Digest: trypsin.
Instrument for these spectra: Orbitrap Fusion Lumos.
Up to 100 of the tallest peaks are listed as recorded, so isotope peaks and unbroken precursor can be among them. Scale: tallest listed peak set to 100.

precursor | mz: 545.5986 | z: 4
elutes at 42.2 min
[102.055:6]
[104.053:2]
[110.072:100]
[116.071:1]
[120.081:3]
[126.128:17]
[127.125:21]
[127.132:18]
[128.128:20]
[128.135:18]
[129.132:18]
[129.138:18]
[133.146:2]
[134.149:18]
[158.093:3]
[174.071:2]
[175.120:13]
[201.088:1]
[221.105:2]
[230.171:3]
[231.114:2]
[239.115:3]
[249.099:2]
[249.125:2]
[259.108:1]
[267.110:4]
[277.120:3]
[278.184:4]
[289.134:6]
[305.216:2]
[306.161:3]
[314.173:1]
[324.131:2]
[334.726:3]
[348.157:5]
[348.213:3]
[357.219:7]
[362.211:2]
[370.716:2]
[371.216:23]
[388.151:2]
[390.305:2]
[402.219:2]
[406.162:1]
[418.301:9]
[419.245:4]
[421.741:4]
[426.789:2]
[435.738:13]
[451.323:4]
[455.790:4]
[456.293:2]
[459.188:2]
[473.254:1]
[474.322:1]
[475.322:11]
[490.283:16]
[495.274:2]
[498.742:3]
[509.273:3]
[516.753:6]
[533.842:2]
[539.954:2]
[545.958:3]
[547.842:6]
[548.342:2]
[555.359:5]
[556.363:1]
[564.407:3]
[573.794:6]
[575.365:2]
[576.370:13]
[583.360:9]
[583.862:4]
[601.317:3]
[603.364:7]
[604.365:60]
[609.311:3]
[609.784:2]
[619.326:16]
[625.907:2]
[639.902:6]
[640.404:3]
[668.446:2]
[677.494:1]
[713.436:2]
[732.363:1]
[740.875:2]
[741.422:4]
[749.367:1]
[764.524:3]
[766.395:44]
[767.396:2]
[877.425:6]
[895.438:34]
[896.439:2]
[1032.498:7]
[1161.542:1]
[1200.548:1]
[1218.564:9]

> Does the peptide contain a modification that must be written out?
Affirmative: a TMTpro tag on the N-terminus, a TMTpro tag on K1 and a TMTpro tag on K11.

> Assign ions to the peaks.
| m/z | ion |
|---|---|
| 451.323 | y1 |
| 564.407 | y2 |
| 677.494 | y3 |
| 764.524 | y4 |
| 547.842 | b4 2+ |
| 583.360 | b5 2+ |
| 639.902 | b6 2+ |
| 314.173 | int LEA |
| 102.055 | Imm-E |
| 110.072 | Imm-H |
| 305.216 | intact tag |
| 126.128 | reporter |
| 127.125 | reporter |
| 127.132 | reporter |
| 128.128 | reporter |
| 128.135 | reporter |
| 129.132 | reporter |
| 129.138 | reporter |
| 133.146 | reporter |
| 134.149 | reporter |
| 548.342 | b4 2+ iso1 |
| 583.862 | b5 2+ iso1 |
| 640.404 | b6 2+ iso1 |

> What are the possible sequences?
[TMTpro]-K[TMTpro]DLEALHSLLK[TMTpro]
Estimated probability: 99%
Apparently also in the isolation window: [TMTpro]-LGEHEFEALMR [z=3] - y1 175.120, y2 306.161, y3 419.245, b2 475.322, y4 490.283, b3 604.365, y5 619.326, b4 741.422, y6 766.395, y7 895.438, y8 1032.498, y9 1161.542, y10 1218.564